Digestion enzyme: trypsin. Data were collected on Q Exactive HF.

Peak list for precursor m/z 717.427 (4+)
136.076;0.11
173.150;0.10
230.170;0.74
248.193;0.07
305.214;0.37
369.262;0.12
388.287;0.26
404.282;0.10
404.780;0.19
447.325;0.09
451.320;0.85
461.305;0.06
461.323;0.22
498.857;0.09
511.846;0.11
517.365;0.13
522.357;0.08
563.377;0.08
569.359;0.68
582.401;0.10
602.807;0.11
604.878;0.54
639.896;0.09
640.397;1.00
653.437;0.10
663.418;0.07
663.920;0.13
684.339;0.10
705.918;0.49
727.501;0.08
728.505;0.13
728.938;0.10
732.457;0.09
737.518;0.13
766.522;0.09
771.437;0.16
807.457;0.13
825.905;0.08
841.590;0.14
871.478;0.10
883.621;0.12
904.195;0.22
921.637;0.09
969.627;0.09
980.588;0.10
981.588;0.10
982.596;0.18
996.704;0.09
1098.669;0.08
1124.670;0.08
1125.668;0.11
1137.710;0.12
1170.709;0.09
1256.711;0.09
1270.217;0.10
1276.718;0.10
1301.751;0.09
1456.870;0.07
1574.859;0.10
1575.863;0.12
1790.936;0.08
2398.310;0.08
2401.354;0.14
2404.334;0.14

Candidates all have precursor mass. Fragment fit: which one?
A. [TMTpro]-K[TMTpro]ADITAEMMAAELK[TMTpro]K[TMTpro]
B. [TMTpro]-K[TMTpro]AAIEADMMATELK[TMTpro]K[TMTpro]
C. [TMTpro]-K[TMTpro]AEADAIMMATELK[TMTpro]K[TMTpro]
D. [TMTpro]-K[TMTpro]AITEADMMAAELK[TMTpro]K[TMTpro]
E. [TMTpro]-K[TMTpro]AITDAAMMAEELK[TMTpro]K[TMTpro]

E. How many b and y ions match? 12 for A, 9 for B, 9 for C, 12 for D and 21 for E.

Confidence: 99%
Ion assignments: 305.214 is cleaved tag | 369.262 is b1(2+) | 404.780 is b2(2+) | 451.320 is y1 | 461.323 is b3(2+) | 498.857 is y3(2+) | 511.846 is b4(2+) | 563.377 is y4(2+) | 569.359 is b5(2+) | 604.878 is b6(2+) | 640.397 is b7(2+) | 663.418 is y6(2+) | 705.918 is b8(2+) | 728.938 is y7(2+) | 737.518 is b1 | 771.437 is b9(2+) | 871.478 is b11(2+) | 883.621 is y2 | 921.637 is b3 | 996.704 is y3 | 1137.710 is b5 | 1456.870 is y7